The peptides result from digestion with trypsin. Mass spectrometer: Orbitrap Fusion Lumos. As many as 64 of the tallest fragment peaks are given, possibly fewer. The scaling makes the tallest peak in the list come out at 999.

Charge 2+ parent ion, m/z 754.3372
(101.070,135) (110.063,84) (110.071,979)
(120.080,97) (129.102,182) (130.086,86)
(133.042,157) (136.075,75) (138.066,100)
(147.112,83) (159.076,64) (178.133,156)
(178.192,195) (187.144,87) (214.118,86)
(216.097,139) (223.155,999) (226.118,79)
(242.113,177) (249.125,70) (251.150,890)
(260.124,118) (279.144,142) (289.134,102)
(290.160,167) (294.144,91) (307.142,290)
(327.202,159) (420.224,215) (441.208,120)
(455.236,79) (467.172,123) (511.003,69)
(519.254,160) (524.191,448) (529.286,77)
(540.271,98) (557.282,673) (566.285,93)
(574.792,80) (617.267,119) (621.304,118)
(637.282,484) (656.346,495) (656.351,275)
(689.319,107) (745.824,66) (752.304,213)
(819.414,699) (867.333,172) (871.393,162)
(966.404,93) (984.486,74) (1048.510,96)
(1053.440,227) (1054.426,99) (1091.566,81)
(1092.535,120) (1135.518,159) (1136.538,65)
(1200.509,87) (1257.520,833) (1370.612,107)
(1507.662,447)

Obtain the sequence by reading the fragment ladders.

A precursor at m/z 754.3372 with charge 2+ means a neutral mass of 1506.660 Da.

y series read C-terminus first; origin at water plus a proton (19.018):
y1 147.112: +128.094 = K
y2 307.142: +160.030 = C(+57.02)
y3 467.172: +160.030 = C(+57.02)
y4 524.191: +57.019 = G
y5 637.282: +113.091 = L/I
y6 752.304: +115.022 = D
y7 867.333: +115.029 = D
y8 966.404: +99.071 = V
y9 1053.440: +87.036 = S
y10 1200.509: +147.069 = F
y11 1257.520: +57.011 = G
y12 1370.612: +113.092 = L/I
The whole peptide (MH+) lies 137.06 above the last y ion, matching H

b fragments, read from the N-terminus, starting with one proton (1.007):
b2 251.150: +250.143 = a gap that fits H + L/I (order open)
b4 455.236: +204.086 = a gap that fits F + G (order open)
b? 871.393: +416.157 = unidentified residues
b? 984.486: +113.093 = L/I

Matched to HLGFSVDDLGC(+57.02)C(+57.02)K, 1506.660 Da calc. The steps do not tell L from I, so the letters chosen there are not shown by the ladders.

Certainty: 99%
Explained peaks:
223.155 a2
110.071 Imm-H
251.150 b2
1257.520 y11
637.282 y5
524.191 y4
1507.662 parent
307.142 y2
1053.440 y9
752.304 y6
129.102 y1-H2O
867.333 y7
290.160 b3-H2O
871.393 b8
133.042 Imm-C(cam)
467.172 y3
1370.612 y12
289.134 y2-H2O
120.080 Imm-F
966.404 y8
1200.509 y10
130.086 y1-NH3
147.112 y1
455.236 b4
984.486 b9
745.824 parent-NH3++